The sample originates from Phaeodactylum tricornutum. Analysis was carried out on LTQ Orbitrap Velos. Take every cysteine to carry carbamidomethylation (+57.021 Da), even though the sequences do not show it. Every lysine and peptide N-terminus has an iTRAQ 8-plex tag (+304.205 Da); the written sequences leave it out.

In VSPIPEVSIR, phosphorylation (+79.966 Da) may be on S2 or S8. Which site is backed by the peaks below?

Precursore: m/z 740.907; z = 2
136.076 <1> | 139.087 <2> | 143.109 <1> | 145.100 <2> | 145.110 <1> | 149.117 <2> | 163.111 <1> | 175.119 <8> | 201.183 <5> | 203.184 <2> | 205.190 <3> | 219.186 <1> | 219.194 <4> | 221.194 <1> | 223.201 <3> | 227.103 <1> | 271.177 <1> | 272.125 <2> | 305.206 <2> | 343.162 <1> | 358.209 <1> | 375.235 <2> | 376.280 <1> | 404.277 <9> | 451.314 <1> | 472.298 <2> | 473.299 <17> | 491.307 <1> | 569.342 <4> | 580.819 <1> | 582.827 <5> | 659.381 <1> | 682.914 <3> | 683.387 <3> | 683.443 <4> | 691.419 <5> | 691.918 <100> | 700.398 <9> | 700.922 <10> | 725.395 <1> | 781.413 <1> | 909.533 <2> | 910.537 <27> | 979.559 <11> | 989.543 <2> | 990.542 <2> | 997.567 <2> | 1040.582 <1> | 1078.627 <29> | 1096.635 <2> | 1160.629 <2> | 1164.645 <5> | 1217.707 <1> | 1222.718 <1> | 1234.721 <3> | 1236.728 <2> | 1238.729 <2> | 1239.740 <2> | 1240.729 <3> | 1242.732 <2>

A modification at S2 accounts for y3 at 375.235, y6 at 700.398 and y8 at 910.537, whereas one at S8 does not. Answer: S2 (VS(ph)PIPEVSIR).

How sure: 0.99
Assignments: y1 = 175.119, y3 = 375.235, y6 = 700.398, y8 = 910.537, b1 = 404.277, b4 = 781.413, y2-NH3 = 271.177, y3-NH3 = 358.209, y9-H3PO4 = 979.559, b2-H3PO4 = 473.299, b4-H3PO4 = 683.443, b6-H3PO4 = 909.533, a1 = 376.280, parent-H3PO4++ = 691.918, internal-PE = 227.103